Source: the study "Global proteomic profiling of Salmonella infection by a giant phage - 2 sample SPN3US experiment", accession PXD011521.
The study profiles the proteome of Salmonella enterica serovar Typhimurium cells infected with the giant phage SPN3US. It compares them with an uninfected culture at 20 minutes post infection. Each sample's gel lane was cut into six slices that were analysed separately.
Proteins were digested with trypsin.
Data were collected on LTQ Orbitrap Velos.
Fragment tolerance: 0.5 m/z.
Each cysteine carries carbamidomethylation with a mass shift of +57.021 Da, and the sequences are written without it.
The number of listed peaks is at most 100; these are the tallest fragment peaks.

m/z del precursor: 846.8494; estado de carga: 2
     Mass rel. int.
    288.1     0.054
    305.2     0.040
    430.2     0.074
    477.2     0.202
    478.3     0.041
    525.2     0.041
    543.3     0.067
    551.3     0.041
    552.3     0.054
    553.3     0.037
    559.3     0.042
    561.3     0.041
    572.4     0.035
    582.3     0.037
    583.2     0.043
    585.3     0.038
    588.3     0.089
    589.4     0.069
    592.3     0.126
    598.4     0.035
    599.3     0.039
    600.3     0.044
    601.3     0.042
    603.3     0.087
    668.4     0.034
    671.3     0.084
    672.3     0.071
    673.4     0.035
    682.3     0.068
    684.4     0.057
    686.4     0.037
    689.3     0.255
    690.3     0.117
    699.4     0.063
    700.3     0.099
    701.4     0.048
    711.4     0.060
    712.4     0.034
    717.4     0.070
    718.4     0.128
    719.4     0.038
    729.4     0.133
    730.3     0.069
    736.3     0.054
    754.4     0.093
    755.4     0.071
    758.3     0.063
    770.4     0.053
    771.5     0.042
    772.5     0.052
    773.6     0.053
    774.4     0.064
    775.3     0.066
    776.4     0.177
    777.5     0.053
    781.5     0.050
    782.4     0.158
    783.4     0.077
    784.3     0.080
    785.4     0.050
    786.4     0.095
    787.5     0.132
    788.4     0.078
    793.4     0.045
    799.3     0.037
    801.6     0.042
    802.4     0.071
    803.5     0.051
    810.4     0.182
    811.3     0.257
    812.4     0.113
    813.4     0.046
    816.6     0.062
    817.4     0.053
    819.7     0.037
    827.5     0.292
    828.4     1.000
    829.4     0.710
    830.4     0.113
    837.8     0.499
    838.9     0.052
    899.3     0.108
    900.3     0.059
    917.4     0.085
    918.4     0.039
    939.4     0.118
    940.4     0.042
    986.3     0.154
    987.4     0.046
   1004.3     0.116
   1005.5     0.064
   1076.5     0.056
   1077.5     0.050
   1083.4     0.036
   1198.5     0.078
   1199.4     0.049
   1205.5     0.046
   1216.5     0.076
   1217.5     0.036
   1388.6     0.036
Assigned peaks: 305.2 = y3; 477.2 = y5; 478.3 = y5 isotope; 592.3 = y6; 599.3 = b5-18; 600.3 = b5-17; 603.3 = y11^2; 671.3 = y7-18; 689.3 = y7; 690.3 = y7 isotope; 718.4 = y13^2; 736.3 = b6-18; 754.4 = b6; 758.3 = y8-18; 776.4 = y8; 777.5 = y8 isotope; 782.4 = y14^2; 837.8 = p-18^2; 899.3 = b7-18; 917.4 = b7; 918.4 = b7 isotope; 939.4 = y9; 940.4 = y9 isotope; 986.3 = b8-18; 1004.3 = b8; 1076.5 = y10; 1083.4 = b9-18; 1198.5 = b10-18; 1205.5 = y11; 1216.5 = b10; 1217.5 = b10 isotope; 1388.6 = b12
Leading candidate: EQTEEHYSPN(deam)GDASK (prob. 99%)
Error: -4.0 ppm | Share of listed intensity explained: 35% | Residues whose order the peaks leave open: T3-E4, G11-D12, A13-K15